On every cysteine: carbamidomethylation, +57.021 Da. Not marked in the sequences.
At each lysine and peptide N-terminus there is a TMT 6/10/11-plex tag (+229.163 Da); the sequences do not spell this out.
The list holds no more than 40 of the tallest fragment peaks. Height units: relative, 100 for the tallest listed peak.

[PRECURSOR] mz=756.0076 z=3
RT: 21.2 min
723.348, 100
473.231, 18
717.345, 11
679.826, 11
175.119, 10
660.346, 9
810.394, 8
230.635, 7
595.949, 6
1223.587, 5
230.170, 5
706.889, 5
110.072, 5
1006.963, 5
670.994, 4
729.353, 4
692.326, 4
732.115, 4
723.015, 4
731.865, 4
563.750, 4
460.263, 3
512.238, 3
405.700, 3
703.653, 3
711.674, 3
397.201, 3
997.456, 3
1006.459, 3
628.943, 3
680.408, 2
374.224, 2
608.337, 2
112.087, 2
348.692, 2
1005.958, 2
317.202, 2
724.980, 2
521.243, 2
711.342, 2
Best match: SGPHSDSGSLS[Phospho]PSWDRER
Match confidence: 70%
Also possible: SGPHSDSGS[Phospho]LSPSWDRER, 10%; SGPHSDS[Phospho]GSLSPSWDRER, 10%
Matched peaks (first sequence): 110.072 = immonium H, 112.087 = immonium R-NH3, 175.119 = y1, 230.170 = cleaved tag, 230.635 = y3^2+, 317.202 = b1, 374.224 = b2, 405.700 = b6^2+, 460.263 = y3, 473.231 = y7^2+, 512.238 = b9-H2O^2+, 521.243 = b9^2+, 608.337 = b4, 679.826 = y12-H3PO4^2+, 723.348 = p-H3PO4^3+, 810.394 = b6, 997.456 = b17-H3PO4^2+, 1223.587 = b11-H3PO4

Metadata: The biological source of the sample is Danio rerio. The sample: material: liver; extract: IMAC phosphopeptide enrichment; tmt mix: wild type and elovl6 knockout livers. Peptides were produced with trypsin as the protease. MS/MS on Q Exactive Plus, fragmentation by HCD.